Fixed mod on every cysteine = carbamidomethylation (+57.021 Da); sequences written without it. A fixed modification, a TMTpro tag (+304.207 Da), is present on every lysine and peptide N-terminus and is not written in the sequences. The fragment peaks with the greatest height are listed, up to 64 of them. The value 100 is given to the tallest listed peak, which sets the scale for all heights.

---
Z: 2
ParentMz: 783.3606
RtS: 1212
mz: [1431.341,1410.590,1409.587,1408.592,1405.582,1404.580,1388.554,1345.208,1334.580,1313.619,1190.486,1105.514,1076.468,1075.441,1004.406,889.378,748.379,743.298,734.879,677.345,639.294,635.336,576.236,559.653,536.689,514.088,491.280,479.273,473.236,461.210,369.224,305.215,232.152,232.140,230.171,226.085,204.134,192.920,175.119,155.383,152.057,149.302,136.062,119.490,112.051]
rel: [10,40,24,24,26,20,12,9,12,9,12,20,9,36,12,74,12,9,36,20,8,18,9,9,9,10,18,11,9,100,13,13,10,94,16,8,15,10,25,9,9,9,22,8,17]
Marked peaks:
  175.12 y1+ +R
  232.14 y2+ +G
  461.21 y5+ +GGD
  576.24 y6+ +D
  889.38 y11+
  1004.41 y12+ +D
  1075.44 y13+ +A
  491.28 b2+ +AD
  677.35 b4+ +AD
  748.38 b5+ +A
  1105.51 b10+
  1334.58 b13+ +GGD
  305.22 cleaved tag
Hits:
- ADADAGGGADGGDGR (prob. 99%)
Matched intensity: 49%; From protein: EKC/KEOPS complex subunit LAGE3 (LAGE3, Q14657); Protein positions: 4-18; Order not shown by the fragments: A1-D2, G6-A9, G11-D13

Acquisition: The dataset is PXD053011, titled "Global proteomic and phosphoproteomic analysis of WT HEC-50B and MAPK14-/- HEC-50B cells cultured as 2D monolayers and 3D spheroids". Source species: Homo sapiens. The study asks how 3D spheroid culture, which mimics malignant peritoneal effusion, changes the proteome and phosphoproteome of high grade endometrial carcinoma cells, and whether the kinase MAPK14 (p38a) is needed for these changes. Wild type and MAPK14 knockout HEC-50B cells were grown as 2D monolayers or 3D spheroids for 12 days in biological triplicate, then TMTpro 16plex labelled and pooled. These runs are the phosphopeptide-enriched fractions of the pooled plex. Recorded for this sample: strain: HEC-50B; material: cells; time: 12 days culture; extract: phosphopeptides (Fe-NTA enrichment); mixed conditions: wild type and MAPK14 knockout, 2D monolayer and 3D spheroid; fraction: 2. Protease for the digest: trypsin. The measurements used Orbitrap Exploris 480 as the mass spectrometer and HCD for fragmentation.